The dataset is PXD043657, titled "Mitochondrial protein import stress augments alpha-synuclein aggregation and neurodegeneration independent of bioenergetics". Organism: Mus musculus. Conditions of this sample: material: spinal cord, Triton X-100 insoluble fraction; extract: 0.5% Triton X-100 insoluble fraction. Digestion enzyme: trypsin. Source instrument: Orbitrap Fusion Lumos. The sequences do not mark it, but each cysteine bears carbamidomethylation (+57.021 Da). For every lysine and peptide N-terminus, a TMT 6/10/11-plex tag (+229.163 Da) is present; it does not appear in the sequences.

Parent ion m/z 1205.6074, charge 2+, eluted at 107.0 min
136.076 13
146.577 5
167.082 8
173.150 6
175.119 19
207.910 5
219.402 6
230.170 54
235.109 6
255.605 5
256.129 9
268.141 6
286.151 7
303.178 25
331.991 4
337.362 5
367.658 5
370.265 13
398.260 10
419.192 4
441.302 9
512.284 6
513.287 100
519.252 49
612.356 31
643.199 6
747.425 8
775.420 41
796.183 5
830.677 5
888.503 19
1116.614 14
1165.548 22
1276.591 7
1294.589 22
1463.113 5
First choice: PADVYLIDEPSAYLDSEQR
Certainty: 99%
Monoisotopic mass: 2409.1903 Da
Mass error: +4.1 ppm
Share of listed intensity explained: 84%
Cleavages seen: 10 of 18
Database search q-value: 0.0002
From protein: ATP-binding cassette sub-family E member 1 (Abce1, P61222)
Measured neutral mass: 2409.200 Da
Stretches of unproven order: P1-A2, I7-D8, P10-D15, S16-E17
Annotation:
175.119 y1+ +R
303.178 y2+ +Q
519.252 y4+ +SE
1165.548 y10+
1294.589 y11+ +E
398.260 b2+ +PA
513.287 b3+ +D
612.356 b4+ +V
775.420 b5+ +Y
888.503 b6+ +L
1116.614 b8+ +ID
286.151 y2-NH3+
1276.591 y11-H2O+
370.265 a2+
747.425 a5+
235.109 internal AY
256.129 internal PSA
419.192 internal PSAY
136.076 imm(Y)
230.170 whole tag